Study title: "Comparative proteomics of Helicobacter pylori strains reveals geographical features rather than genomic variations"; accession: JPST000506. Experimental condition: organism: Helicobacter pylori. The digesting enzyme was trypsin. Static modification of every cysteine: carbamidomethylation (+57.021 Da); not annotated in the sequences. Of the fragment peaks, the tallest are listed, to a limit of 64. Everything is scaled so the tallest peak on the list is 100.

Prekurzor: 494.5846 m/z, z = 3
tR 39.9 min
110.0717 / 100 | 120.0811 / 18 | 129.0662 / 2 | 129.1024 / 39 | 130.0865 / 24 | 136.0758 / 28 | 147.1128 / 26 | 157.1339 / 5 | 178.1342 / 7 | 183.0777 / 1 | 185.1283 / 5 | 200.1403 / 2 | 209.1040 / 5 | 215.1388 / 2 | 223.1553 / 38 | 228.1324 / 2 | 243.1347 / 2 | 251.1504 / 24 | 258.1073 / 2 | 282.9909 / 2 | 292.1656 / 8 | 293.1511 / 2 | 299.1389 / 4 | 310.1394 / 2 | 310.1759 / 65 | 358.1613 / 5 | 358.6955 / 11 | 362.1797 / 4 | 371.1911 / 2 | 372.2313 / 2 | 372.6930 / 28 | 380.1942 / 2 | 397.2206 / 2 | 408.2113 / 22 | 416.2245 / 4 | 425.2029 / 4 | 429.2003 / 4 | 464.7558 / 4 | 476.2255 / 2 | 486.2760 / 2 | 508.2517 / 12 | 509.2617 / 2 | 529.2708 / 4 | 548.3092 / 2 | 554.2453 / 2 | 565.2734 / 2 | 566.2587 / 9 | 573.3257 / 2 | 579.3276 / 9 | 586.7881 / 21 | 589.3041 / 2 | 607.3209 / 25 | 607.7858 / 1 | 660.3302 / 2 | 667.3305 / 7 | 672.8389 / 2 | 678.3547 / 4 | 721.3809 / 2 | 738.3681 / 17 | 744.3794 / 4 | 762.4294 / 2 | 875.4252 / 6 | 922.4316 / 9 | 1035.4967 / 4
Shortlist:
1) HIEQVHALEDYK [confident]
Modified residues: none; Formula: C66H100N18O21; Calculated monoisotopic mass: 1480.7310 Da; Error: +0.6 ppm; Intensity explained: 85%; Species: Helicobacter pylori; Order taken from the database: none
What each peak is: {"H immonium": 110.0717, "y1-H2O": 129.1024, "y1-NH3": 130.0865, "Y immonium": 136.0758, "y1": 147.1128, "int AL-CO": 157.1339, "int AL": 185.1283, "int QV-CO": 200.1403, "int HA": 209.1040, "int IE-CO": 215.1388, "a2": 223.1553, "int QV": 228.1324, "int IE": 243.1347, "b2": 251.1504, "int EQ": 258.1073, "y2-H2O": 292.1656, "y2-NH3": 293.1511, "y2": 310.1759, "int LED": 358.1613, "b3-H2O": 362.1797, "int IEQ": 371.1911, "b6++": 372.6930, "b3": 380.1942, "b7++": 408.2113, "y3": 425.2029, "int ALED": 429.2003, "b8++": 464.7558, "b4": 508.2517, "b9++": 529.2708, "y4": 554.2453, "a5": 579.3276, "b10++": 586.7881, "b5-H2O": 589.3041, "b5": 607.3209, "y10-NH3++": 607.7858, "y5": 667.3305, "y11++": 672.8389, "y6": 738.3681, "b6": 744.3794, "y7": 875.4252}